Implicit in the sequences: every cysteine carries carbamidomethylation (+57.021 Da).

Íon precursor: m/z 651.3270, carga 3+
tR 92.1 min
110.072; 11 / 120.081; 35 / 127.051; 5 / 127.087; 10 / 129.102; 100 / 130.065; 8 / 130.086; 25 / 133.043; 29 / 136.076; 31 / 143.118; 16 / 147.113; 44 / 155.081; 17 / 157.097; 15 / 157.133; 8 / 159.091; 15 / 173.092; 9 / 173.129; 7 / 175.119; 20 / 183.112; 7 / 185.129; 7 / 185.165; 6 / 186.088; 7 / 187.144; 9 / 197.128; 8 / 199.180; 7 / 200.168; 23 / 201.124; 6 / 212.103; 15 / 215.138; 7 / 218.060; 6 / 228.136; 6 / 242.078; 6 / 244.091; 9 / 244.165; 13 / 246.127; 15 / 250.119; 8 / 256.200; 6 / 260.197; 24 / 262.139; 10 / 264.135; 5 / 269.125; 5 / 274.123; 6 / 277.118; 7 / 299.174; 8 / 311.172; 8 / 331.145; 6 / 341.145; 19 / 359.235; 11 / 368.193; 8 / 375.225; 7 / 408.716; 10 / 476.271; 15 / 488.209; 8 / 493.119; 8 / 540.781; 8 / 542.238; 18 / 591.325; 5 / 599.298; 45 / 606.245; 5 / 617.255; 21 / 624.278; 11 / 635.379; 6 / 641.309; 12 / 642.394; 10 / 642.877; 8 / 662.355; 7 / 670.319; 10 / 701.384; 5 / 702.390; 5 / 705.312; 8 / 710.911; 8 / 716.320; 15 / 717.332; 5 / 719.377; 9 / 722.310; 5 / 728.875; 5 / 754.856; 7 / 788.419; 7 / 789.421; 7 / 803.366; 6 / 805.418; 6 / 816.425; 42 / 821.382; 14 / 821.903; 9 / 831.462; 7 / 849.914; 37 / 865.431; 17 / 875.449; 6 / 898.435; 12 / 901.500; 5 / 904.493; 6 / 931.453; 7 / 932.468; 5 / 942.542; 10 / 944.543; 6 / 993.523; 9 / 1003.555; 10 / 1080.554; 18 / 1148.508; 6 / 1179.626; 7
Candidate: GVPGGEFEVSKDDEFVIK (confidence 0.99)
Theoretical neutral mass: 1950.9575 Da | Matched intensity: 39% | Backbone bonds with an ion: 11 of 17 | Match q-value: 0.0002 | Precursor neutral mass: 1950.959 Da | Stretches of unproven order: G1-V2, E6-E8, E14-V16
Interpreted peaks: [(120.081, "immonium F"), (129.102, "a(2)"), (130.086, "y(1)-NH3"), (147.113, "y(1)"), (157.097, "b(2)"), (212.103, "int PGG"), (244.091, "int GGE"), (260.197, "y(2)"), (311.172, "b(4)"), (341.145, "int PGGE"), (368.193, "b(5)"), (540.781, "y(9)++"), (599.298, "y(16)+++"), (617.255, "int PGGEFE"), (635.379, "y(5)"), (849.914, "y(15)++"), (865.431, "y(7)"), (898.435, "y(16)++"), (993.523, "y(8)"), (1080.554, "y(9)"), (1179.626, "y(10)")]

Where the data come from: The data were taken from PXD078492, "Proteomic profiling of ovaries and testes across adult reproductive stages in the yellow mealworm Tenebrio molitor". Material from Tenebrio molitor was analysed. Digestion enzyme: trypsin. Peptides were fragmented with HCD and the spectra were recorded on Q Exactive HF.